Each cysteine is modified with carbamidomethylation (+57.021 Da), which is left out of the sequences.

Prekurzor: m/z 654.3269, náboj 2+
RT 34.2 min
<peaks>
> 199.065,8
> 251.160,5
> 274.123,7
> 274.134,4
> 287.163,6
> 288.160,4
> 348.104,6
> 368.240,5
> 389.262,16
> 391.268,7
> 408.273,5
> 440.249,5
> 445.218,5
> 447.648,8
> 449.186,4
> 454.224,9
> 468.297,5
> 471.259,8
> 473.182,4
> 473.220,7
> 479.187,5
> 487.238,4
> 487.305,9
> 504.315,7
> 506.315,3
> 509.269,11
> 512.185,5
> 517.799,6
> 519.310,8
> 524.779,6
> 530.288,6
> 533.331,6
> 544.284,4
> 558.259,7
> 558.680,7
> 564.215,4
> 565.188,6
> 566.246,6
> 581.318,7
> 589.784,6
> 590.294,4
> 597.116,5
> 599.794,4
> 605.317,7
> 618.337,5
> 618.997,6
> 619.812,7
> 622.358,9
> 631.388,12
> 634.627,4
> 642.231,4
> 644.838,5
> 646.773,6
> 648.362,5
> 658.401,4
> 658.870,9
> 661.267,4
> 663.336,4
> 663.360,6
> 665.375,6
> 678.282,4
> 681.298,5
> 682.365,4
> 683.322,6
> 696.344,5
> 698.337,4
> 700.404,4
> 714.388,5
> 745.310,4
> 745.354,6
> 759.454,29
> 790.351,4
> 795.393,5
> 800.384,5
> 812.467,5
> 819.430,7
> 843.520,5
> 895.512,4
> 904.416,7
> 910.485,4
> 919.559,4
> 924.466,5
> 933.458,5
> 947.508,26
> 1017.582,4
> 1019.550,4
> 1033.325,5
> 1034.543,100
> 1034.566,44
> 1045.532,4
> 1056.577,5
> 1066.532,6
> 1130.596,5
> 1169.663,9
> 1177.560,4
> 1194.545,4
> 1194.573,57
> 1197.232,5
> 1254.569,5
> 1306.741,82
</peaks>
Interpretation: ICSGMQIETLR
Confidence: 0.99
PTMs: only the fixed ones
Molecular formula: C53H94N16O18S2
Explained intensity: 31%
Bond coverage: 7 of 10
Measured neutral mass: 1306.639 Da
Order not shown by the fragments: G4-M5, T9-R11
Fragment annotation: y9 = 1034.54, y10 = 1194.57, y6 = 759.45, y8 = 947.51, y3 = 389.26, y5 = 631.39, y9-NH3^2 = 509.27, b2 = 274.12, b7 = 790.35, y10-NH3 = 1177.56

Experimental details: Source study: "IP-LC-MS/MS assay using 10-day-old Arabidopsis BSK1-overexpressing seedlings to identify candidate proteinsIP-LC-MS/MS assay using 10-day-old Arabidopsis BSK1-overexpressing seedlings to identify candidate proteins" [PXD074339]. Origin (species): Arabidopsis thaliana. Recorded for this sample: material: seedlings; time: 10 days; extract: anti-GFP immunoprecipitation. The protease used was trypsin. The spectra come from timsTOF Pro, and fragmentation was by CID.